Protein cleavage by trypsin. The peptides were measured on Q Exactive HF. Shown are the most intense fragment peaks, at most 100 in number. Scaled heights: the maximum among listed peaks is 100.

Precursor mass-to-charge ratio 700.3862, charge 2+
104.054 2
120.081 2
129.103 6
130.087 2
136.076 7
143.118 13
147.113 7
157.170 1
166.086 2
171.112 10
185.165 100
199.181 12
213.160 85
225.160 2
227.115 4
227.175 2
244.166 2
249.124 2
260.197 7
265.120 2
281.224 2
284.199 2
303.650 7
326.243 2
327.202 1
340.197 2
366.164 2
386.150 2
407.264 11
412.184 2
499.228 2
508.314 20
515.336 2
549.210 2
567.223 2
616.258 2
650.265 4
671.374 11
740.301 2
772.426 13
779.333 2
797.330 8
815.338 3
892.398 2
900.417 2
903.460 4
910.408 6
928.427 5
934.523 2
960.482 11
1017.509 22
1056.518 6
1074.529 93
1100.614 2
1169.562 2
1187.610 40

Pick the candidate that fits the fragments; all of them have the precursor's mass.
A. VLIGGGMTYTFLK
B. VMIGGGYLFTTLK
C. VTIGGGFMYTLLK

The answer is A, VLIGGGMTYTFLK. The number of matched b and y ions is 13 for A, 2 for B and 2 for C.

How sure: confident, 99%
Fragment matches: 147.113 (y1) | 260.197 (y2) | 407.264 (y3) | 508.314 (y4) | 671.374 (y5) | 772.426 (y6) | 903.460 (y7) | 960.482 (y8) | 1017.509 (y9) | 1074.529 (y10) | 1187.610 (y11) | 213.160 (b2) | 326.243 (b3) | 129.103 (y1-H2O) | 130.087 (y1-NH3) | 1056.518 (y10-H2O) | 185.165 (a2) | 143.118 (int IG-CO) | 171.112 (int IG) | 199.181 (int LI-CO) | 227.175 (int LI) | 249.124 (int TF) | 265.120 (int TY) | 284.199 (int LIG) | 366.164 (int TYT) | 412.184 (int YTF) | 104.054 (imm(M)) | 120.081 (imm(F)) | 136.076 (imm(Y))